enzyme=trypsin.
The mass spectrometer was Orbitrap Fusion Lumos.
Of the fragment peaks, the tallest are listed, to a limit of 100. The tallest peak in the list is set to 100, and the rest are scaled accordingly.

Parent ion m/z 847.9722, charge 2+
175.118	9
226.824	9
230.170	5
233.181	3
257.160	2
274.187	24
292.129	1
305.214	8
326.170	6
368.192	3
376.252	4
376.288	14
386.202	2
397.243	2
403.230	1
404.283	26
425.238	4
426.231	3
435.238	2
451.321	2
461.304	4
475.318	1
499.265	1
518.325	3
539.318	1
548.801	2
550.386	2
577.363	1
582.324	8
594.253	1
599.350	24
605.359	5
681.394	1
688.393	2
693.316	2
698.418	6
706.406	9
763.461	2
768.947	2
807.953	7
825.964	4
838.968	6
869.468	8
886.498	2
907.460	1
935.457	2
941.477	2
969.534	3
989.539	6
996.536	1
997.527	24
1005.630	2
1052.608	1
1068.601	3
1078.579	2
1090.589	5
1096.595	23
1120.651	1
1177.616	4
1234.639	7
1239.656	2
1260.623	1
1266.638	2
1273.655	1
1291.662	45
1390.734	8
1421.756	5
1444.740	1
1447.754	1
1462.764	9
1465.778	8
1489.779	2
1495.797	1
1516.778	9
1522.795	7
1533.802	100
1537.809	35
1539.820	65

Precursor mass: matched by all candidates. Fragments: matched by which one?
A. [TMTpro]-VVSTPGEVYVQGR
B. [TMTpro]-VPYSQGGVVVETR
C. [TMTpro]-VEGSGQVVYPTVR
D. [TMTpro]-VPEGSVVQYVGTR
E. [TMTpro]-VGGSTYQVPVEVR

Choice E, [TMTpro]-VGGSTYQVPVEVR. Matched b and y ion counts: 4 for A, 3 for B, 5 for C, 3 for D and 19 for E.

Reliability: 0.99
Peaks accounted for: y1 (175.118) | y2 (274.187) | y3 (403.230) | y5 (599.350) | y6 (698.418) | y8 (989.539) | y9 (1090.589) | y10 (1177.616) | y11 (1234.639) | y12 (1291.662) | b1 (404.283) | b2 (461.304) | b3 (518.325) | b4 (605.359) | b5 (706.406) | b6 (869.468) | b7 (997.527) | b8 (1096.595) | b11 (1421.756) | y2-17 (257.160) | y3-17 (386.202) | y5-17 (582.324) | y6-17 (681.394) | y12-18 (1273.655) | b5-18 (688.393) | b8-18 (1078.579) | a1 (376.288) | a4 (577.363) | a7 (969.534) | a8 (1068.601) | p-18^2 (838.968) | internal-YQ (292.129) | internal-PVE (326.170) | internal-VPVE (425.238) | intact tag (305.214)